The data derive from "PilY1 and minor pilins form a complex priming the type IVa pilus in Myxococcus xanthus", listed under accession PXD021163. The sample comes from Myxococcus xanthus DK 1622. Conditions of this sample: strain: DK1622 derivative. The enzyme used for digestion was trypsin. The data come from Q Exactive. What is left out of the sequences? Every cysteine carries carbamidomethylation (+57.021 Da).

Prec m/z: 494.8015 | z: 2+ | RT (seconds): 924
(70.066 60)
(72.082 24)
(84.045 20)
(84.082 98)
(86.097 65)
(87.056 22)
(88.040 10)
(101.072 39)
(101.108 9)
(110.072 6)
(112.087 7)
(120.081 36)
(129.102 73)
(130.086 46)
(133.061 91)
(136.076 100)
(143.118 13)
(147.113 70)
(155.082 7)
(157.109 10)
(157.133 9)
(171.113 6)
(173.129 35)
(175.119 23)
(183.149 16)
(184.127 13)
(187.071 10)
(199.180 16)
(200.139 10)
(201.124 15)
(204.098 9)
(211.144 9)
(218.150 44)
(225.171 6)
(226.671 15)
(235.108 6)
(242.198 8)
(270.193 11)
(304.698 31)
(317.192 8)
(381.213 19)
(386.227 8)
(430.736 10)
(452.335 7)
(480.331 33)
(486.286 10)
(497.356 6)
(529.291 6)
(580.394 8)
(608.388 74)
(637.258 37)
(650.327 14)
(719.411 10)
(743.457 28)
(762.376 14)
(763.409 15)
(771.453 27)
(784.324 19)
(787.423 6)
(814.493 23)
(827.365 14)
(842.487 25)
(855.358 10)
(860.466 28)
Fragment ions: 147.113: y1 +K, 218.150: y2 +A, 381.213: y3 +Y, 719.411: y6 +PIQ, 270.193: b2 +RI, 480.331: b4 +PI, 608.388: b5 +Q, 304.698: b5++, 771.453: b6 +Y, 386.227: b6++, 842.487: b7 +A, 129.102: y1-H2O, 130.086: y1-NH3, 200.139: y2-H2O, 201.124: y2-NH3, 242.198: a2, 452.335: a4, 580.394: a5, 743.457: a6, 814.493: a7, 486.286: prec-NH3++, 183.149: IP-CO internal, 211.144: IP internal, 235.108: YA internal, 70.066: Imm-P, 84.045: Imm-Q-NH3, 84.082: Imm-K-NH3, 86.097: Imm-L/I, 101.072: Imm-Q, 101.108: Imm-K, 112.087: Imm-R-NH3, 136.076: Imm-Y
Best candidate: RIPIQYAK
Probability correct: 0.99
Modified residues: none | Chemical formula: C46H77N13O11 | Share of listed intensity explained: 65% | Backbone bonds with an ion: 5 of 7 | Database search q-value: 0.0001 | Protein's organism: Myxococcus xanthus